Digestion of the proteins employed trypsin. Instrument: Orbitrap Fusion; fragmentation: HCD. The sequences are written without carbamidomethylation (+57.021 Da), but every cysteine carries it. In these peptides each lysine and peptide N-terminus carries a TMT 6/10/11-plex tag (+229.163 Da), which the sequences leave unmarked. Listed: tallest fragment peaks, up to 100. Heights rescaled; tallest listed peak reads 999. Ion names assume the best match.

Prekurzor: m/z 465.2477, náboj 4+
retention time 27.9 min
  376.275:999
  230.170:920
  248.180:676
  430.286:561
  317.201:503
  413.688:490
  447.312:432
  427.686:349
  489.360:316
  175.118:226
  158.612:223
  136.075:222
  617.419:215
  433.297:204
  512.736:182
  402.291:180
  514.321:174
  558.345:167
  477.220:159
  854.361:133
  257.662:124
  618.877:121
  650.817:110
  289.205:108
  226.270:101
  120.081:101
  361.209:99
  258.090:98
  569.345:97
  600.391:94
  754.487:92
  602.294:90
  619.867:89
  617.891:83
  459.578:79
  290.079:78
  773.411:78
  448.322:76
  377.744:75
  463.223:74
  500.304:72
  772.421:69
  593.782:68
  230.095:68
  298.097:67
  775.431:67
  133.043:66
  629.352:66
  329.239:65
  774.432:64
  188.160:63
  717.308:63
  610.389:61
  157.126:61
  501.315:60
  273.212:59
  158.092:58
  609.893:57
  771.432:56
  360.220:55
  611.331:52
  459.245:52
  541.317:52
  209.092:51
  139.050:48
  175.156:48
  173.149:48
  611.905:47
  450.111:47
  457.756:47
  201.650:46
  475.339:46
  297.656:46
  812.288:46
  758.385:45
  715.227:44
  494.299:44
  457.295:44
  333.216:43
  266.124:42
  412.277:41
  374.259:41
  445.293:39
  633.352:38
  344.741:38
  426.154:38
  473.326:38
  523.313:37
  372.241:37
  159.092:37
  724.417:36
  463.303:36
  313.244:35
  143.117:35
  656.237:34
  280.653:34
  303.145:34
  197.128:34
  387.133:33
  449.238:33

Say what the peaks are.
y(1) at 376.275, cleaved tag at 230.170, b(2) at 430.286, b(1) at 317.201, y(2) at 489.360, y(3) at 617.419, a(2) at 402.291, b(3) at 558.345, y(8)++ at 650.817, a(1) at 289.205, y(3)-NH3 at 600.391, y(7)++ at 602.294, y(4)++ at 377.744, y(7)-NH3++ at 593.782, imm C(cam) at 133.043, b(3)-NH3 at 541.317, internal CEC at 450.111, y(5)++ at 457.756, b(2)-H2O at 412.277, internal CHQ at 426.154, internal PCE at 387.133

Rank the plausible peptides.
- SLQPCECHQIK | confident, 99%

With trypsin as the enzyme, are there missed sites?
None.

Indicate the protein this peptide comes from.
WD repeat-containing protein 70 (WDR70, Q9NW82), residues 223 to 233.

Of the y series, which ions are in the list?
y1, y2, y3, y4, y5, y7 and y8.